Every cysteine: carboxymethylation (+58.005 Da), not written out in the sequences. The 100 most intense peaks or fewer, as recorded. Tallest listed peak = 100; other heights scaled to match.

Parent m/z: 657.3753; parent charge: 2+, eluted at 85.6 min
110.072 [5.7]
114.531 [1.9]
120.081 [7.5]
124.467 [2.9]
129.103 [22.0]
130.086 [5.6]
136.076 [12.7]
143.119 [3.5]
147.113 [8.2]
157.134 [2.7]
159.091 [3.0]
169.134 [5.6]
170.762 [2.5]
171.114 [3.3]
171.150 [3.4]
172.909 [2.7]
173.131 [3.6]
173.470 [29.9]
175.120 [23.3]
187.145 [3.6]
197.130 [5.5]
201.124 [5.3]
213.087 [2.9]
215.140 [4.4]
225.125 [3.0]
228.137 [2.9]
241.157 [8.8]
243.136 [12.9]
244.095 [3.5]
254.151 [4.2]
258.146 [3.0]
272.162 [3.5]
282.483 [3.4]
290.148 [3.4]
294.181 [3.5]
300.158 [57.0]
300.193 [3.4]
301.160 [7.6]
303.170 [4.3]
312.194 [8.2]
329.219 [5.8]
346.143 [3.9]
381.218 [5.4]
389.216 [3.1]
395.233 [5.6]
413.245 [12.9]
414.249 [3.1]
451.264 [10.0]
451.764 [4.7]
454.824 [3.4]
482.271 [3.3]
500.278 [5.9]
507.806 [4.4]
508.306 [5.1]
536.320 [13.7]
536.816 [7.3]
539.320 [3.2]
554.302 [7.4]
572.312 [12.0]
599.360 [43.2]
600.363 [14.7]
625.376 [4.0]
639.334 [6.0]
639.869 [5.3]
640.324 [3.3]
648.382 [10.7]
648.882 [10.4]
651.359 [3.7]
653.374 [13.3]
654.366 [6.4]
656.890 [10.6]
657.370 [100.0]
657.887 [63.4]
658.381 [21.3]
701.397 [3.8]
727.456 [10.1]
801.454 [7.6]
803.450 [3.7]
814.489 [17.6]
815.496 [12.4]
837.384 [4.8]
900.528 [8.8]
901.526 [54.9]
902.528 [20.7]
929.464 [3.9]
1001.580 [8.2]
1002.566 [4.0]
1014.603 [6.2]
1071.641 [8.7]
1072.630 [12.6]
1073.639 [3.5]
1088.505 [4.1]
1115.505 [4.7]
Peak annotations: y1 (175.12); y2 (290.15); y3 (389.22); y5 (599.36); y6 (727.46); y7 (814.49); y8 (901.53); y8^2 (451.26); y9 (1014.60); y9^2 (507.81); y10 (1071.64); y10^2 (536.32); b2 (243.14); b3 (300.16); b4 (413.25); b5 (500.28); b2-18 (225.13); b4-18 (395.23); b5-18 (482.27); a2 (215.14); a3 (272.16); precursor-18^2 (648.38); LG-28 internal (143.12); LG internal (171.11); LS-28 internal (173.13); LS internal (201.12); GLS internal (258.15); SSK internal (303.17); b3 13C (301.16); b4 13C (414.25); y8^2 13C (451.76); y9^2 13C (508.31); y5 13C (600.36); precursor-18^2 13C (648.88); y7 13C (815.50); y8 13C (902.53)
Top hit: (fo)-TLGLSSKPIVDR
Confidence in the match: 0.80
Not ruled out: T(fo)LGLSSKPIVDR (0.05)
Precursor neutral mass: 1312.736 Da

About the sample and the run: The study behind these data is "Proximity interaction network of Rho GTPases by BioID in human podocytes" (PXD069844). Sample origin: Homo sapiens. Sample details: material: immortalized podocytes, streptavidin pulldown; treatment: BioID bait Rac1; genotype: nucleotide-free mutant. Proteolytic enzyme: trypsin. Instrument of acquisition: Orbitrap Fusion.